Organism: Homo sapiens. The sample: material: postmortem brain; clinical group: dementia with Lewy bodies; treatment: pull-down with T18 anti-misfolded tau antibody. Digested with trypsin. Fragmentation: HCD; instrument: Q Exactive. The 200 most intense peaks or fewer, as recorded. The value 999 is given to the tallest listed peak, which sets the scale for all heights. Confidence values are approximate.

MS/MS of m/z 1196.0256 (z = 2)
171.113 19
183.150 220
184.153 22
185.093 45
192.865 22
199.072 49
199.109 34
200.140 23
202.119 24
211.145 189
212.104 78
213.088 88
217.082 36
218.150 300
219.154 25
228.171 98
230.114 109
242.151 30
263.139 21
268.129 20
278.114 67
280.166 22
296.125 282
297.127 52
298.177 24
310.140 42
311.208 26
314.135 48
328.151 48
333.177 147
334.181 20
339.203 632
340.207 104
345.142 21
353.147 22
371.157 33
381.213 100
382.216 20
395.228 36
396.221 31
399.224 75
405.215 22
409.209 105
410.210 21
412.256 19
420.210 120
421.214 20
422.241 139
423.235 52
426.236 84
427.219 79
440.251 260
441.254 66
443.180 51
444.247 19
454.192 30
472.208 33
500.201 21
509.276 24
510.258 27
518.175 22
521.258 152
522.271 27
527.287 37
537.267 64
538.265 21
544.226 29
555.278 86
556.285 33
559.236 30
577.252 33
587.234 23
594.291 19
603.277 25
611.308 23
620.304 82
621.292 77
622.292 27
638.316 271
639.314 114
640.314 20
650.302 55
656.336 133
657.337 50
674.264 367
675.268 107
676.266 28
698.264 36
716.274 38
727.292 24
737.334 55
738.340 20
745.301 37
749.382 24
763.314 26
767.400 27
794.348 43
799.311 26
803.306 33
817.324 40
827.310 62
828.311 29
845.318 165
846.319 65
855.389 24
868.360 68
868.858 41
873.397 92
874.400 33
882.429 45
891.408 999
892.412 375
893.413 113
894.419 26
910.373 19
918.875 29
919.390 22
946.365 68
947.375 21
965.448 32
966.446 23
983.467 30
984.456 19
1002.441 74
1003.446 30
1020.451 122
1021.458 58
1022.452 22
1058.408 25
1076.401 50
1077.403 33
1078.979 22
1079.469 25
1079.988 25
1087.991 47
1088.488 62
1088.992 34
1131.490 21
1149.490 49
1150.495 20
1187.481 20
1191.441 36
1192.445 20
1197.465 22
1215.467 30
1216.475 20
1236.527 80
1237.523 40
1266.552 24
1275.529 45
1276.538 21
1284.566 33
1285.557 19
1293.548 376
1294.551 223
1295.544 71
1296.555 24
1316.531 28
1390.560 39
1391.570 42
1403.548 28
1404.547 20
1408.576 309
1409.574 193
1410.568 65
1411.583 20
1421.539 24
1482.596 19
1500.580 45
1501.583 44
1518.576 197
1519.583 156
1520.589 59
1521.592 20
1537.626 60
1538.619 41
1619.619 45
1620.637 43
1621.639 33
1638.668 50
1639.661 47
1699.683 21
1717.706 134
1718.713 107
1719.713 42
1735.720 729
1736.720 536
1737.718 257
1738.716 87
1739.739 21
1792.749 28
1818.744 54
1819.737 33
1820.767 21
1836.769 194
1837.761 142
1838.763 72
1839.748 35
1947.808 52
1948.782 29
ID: ESPLQTPTEDGSEEPGSETSDAK [very strong, 99%]
Modified residues: none; Cleavages seen: 20 of 22; From protein: Microtubule-associated protein tau (MAPT, P10636); Residues: 45-67; Neutral mass: 2390.037 Da
Assignments: 218.150 -> y2, 333.177 -> y3, 420.210 -> y4, 521.258 -> y5, 650.302 -> y6, 737.334 -> y7, 794.348 -> y8, 891.408 -> y9, 1020.451 -> y10, 1149.490 -> y11, 1236.527 -> y12, 1293.548 -> y13, 1408.576 -> y14, 1537.626 -> y15, 1638.668 -> y16, 1735.720 -> y17, 868.360 -> y17²⁺, 1836.769 -> y18, 1087.991 -> y21²⁺, 217.082 -> b2, 314.135 -> b3, 427.219 -> b4, 555.278 -> b5, 983.467 -> b9, 200.140 -> y2-H2O, 873.397 -> y9-H2O, 1002.441 -> y10-H2O, 1275.529 -> y13-H2O, 1390.560 -> y14-H2O, 1717.706 -> y17-H2O, 1818.744 -> y18-H2O, 910.373 -> y18-NH3²⁺, 1947.808 -> y19-NH3, 1078.979 -> y21-H2O²⁺, 199.072 -> b2-H2O, 296.125 -> b3-H2O, 409.209 -> b4-H2O, 537.267 -> b5-H2O, 638.316 -> b6-H2O, 399.224 -> a4, 527.287 -> a5, 171.113 -> int. TP-CO, 183.150 -> int. PL-CO, 185.093 -> int. SP, 199.109 -> int. TP, 202.119 -> int. QT-CO, 211.145 -> int. PL, 212.104 -> int. QT-H2O, 230.114 -> int. QT, 242.151 -> int. LQ, 280.166 -> int. SPL-H2O, 298.177 -> int. SPL, 310.140 -> int. PTE-H2O, 328.151 -> int. PTE, 339.203 -> int. PLQ, 371.157 -> int. EPGS, 426.236 -> int. SPLQ, 440.251 -> int. PLQT, 443.180 -> int. PTED, 472.208 -> int. PGSET, 500.201 -> int. PTEDG, 559.236 -> int. PGSETS, 587.234 -> int. PTEDGS, 184.153 -> int. PL-CO+i, 219.154 -> y2+i, 297.127 -> b3-H2O+i, 334.181 -> y3+i, 340.207 -> int. PLQ+i, 410.210 -> b4-H2O+i, 421.214 -> y4+i, 441.254 -> int. PLQT+i, 538.265 -> b5-H2O+i, 556.285 -> b5+i, 738.340 -> y7+i, 868.858 -> y17²⁺+i, 874.400 -> y9-H2O+i, 892.412 -> y9+i, 893.413 -> y9+2i, 894.419 -> y9+3i, 1003.446 -> y10-H2O+i, 1021.458 -> y10+i, 1088.488 -> y21²⁺+i, 1088.992 -> y21²⁺+2i, 1150.495 -> y11+i, 1237.523 -> y12+i, 1276.538 -> y13-H2O+i, 1294.551 -> y13+i, 1295.544 -> y13+2i, 1296.555 -> y13+3i, 1391.570 -> y14-H2O+i, 1409.574 -> y14+i, 1410.568 -> y14+2i, 1411.583 -> y14+3i, 1538.619 -> y15+i, 1639.661 -> y16+i, 1718.713 -> y17-H2O+i, 1719.713 -> y17-H2O+2i, 1736.720 -> y17+i, 1737.718 -> y17+2i, 1738.716 -> y17+3i, 1819.737 -> y18-H2O+i, 1837.761 -> y18+i, 1838.763 -> y18+2i